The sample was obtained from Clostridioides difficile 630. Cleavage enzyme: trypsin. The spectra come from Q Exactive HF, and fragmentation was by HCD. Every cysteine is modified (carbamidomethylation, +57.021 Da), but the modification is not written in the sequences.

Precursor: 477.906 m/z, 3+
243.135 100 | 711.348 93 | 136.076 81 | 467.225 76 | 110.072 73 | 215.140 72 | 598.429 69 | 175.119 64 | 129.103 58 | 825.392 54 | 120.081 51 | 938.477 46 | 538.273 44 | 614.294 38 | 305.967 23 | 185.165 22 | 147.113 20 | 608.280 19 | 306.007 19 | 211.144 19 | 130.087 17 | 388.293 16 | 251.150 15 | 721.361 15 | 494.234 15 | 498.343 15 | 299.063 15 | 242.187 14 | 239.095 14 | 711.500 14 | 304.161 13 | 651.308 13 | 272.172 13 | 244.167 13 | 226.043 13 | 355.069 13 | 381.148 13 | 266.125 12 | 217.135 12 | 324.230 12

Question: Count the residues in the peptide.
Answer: 11 residues long.

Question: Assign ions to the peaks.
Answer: y1 +R = 175.12, y2 +E = 304.16, y3 +Y = 467.23, y4 +F = 614.29, y5 +P = 711.35, y6 +N = 825.39, y7 +L = 938.48, y8++ +H = 538.27, b4 = 494.23, b6 +LN = 721.36, y10-NH3++ = 651.31, int HL = 251.15, int QH = 266.13, imm. H = 110.07, imm. F = 120.08, imm. Y = 136.08

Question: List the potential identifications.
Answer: LDQHLNPFYER
Estimated probability: 99%
Other possibilities: none close